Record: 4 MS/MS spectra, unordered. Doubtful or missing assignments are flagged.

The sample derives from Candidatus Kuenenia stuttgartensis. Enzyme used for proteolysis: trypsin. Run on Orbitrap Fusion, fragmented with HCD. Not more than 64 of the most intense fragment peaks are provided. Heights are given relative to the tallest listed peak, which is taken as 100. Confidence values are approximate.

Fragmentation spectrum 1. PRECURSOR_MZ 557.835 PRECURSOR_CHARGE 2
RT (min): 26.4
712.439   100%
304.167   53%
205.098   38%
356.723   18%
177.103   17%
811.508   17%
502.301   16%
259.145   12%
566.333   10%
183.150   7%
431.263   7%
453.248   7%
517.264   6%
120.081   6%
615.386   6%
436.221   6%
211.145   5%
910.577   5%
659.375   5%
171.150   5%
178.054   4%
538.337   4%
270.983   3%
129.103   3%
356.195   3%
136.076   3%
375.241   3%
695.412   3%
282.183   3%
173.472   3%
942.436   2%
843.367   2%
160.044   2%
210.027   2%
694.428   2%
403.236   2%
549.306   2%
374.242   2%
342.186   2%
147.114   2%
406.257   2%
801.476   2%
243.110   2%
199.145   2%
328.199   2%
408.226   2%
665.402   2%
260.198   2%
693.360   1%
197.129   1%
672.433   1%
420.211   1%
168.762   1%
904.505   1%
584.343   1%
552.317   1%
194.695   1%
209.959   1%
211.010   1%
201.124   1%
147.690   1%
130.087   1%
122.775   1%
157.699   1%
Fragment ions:
  120.081 Imm-F
  129.103 y1-18
  130.087 y1-17
  147.114 y1
  171.150 int VV-28
  177.103 a2
  183.150 int PI-28
  197.129 int VP
  199.145 int VV
  205.098 b2
  211.145 int PI
  243.110 int AGN
  260.198 y2
  282.183 int PIA
  304.167 b3
  356.195 int IAGN
  356.723 y7^2+
  374.242 y3
  375.241 a4
  403.236 b4
  406.257 y8^2+
  431.263 y4
  453.248 int PIAGN
  502.301 y5
  566.333 int PIAGNI
  615.386 y6
  695.412 y7-17
  712.439 y7
  811.508 y8
  910.577 y9
Sequence: GFVVPIAGNIK
Conf.: 0.99
PTMs: none
Observed mass: 1113.655 Da

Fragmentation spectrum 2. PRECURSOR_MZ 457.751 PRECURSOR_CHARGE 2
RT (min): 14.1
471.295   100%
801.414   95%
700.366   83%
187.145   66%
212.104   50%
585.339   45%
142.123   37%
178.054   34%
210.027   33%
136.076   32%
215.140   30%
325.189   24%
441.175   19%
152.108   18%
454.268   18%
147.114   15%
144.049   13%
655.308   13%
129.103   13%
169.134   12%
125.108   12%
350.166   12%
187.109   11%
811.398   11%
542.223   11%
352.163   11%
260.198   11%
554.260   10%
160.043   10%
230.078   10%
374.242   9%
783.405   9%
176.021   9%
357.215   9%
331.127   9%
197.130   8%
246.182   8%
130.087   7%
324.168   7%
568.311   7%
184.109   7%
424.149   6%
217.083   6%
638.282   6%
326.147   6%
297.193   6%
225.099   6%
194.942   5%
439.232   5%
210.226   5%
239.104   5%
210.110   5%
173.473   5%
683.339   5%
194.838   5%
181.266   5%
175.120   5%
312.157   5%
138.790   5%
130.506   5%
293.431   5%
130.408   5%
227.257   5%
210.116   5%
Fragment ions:
  129.103 y1-18
  130.087 y1-17
  147.114 y1
  184.109 int NP-28
  187.145 a2
  197.130 b2-18
  212.104 int NP
  215.140 b2
  217.083 int TD
  230.078 int DN
  260.198 y2
  312.157 b3-18
  325.189 int PNI
  326.147 int NPN
  331.127 int TDN
  357.215 y3-17
  374.242 y3
  439.232 int NPNI
  441.175 int DNPN
  454.268 y4-17
  471.295 y4
  568.311 y5-17
  585.339 y5
  638.282 b6-17
  655.308 b6
  683.339 y6-17
  700.366 y6
  783.405 y7-18
  801.414 y7
Sequence: LTDNPNIK
Conf.: 0.99
PTMs: none
Observed mass: 913.487 Da

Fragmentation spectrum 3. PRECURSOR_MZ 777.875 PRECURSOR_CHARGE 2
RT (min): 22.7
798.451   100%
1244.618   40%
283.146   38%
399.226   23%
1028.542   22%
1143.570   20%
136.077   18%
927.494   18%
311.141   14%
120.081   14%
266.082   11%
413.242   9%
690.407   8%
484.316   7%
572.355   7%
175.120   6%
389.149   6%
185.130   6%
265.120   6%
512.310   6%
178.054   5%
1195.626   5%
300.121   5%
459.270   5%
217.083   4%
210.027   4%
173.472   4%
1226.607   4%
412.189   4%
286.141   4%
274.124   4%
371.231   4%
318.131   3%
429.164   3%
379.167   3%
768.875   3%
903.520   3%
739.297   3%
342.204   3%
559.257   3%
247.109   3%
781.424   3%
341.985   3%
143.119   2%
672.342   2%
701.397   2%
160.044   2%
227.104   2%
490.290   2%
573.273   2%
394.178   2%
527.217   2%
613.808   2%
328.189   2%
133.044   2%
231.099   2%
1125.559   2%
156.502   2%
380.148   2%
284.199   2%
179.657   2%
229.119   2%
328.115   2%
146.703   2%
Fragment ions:
  120.081 Imm-F
  136.077 Imm-Y
  175.120 y1
  217.083 int TD
  227.104 int EP
  231.099 int TE
  247.109 int YT-18
  265.120 int YT
  283.146 a2
  300.121 int TDT-18
  311.141 b2
  318.131 int TDT
  380.148 int YTD
  394.178 b3-18
  412.189 b3
  459.270 y4
  527.217 b4
  572.355 y5
  613.808 y11-18^2+
  701.397 y6
  739.297 b6-18
  768.875 precursor-18^2+
  781.424 y7-17
  798.451 y7
  927.494 y8
  1028.542 y9
  1125.559 y10-18
  1143.570 y10
  1226.607 y11-18
  1244.618 y11
Sequence: FYTDTEPEINAVR
Conf.: 0.99
PTMs: none
Observed mass: 1553.735 Da

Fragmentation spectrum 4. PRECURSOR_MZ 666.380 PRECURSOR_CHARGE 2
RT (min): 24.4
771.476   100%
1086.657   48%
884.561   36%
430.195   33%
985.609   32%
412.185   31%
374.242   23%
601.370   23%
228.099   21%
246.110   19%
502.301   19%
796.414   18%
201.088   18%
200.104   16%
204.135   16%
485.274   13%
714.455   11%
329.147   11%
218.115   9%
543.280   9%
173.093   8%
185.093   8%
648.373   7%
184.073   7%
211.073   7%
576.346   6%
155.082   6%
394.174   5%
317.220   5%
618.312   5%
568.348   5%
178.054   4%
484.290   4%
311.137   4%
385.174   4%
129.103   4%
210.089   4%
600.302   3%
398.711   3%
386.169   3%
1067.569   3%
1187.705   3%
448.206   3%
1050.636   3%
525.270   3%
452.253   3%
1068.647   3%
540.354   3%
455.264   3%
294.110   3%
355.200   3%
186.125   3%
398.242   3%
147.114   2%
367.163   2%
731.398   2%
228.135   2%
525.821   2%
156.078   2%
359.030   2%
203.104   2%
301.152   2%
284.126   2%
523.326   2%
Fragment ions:
  129.103 y1-18
  147.114 y1
  185.093 int TT-18
  186.125 y2-18
  203.104 int TT
  204.135 y2
  218.115 a2
  228.099 b2-18
  228.135 int VQ
  246.110 b2
  317.220 y3
  329.147 b3-18
  374.242 y4
  398.242 int GLVQ
  430.195 b4-18
  448.206 b4
  485.274 y5-17
  502.301 y5
  543.280 b5-18
  600.302 b6-18
  601.370 y6
  618.312 b6
  714.455 y7
  731.398 b7
  771.476 y8
  884.561 y9
  985.609 y10
  1068.647 y11-18
  1086.657 y11
  1187.705 y12
Sequence: [+57.0215]-STTTIGLVQGLGK
Conf.: 0.80
Observed mass: 1330.745 Da